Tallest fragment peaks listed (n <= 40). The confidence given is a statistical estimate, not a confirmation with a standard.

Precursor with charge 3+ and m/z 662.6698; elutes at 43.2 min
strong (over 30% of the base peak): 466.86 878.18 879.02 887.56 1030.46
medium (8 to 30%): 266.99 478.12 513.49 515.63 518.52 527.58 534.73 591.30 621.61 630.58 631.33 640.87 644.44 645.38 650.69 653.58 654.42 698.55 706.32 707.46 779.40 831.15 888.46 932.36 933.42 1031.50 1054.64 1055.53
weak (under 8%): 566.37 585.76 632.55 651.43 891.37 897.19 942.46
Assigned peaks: 887.56 y15^2, 466.86 y8^2, 1054.64 b9, 932.36 y8, 831.15 y14^2, 706.32 y6, 698.55 b12^2, 933.42 y8+i, 640.87 b11^2, 478.12 y4, 527.58 b9^2, 1055.53 b9+i, 591.30 y5
Sequences that fit:
  VILVREETNPEDIDGMR, very likely
Calculated mass: 1984.9888 Da
Share of listed intensity explained: 42%
Bonds covered: 6 of 16
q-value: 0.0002
Precursor neutral mass: 1984.988 Da
Residues the ladder does not order: V1-I2, V4-N9, P10-E11, D14-R17

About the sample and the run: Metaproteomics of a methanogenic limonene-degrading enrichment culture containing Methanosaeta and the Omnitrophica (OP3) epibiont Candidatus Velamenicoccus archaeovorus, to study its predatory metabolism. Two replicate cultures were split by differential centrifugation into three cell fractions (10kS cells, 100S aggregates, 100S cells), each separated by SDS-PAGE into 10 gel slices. Recorded for this sample: run type: fraction series; organism: Methanosaeta and Candidatus Velamenicoccus archaeovorus (enrichment culture); material: cells; medium: methanogenic medium with limonene as carbon source; extract: 10 000 S pellet (10kS cells); fraction: gel slice 02. Enzyme used for proteolysis: trypsin. Instrument used: LTQ Orbitrap Velos. Fragmentation used: CID. Fragment m/z values are accurate only to about 0.5.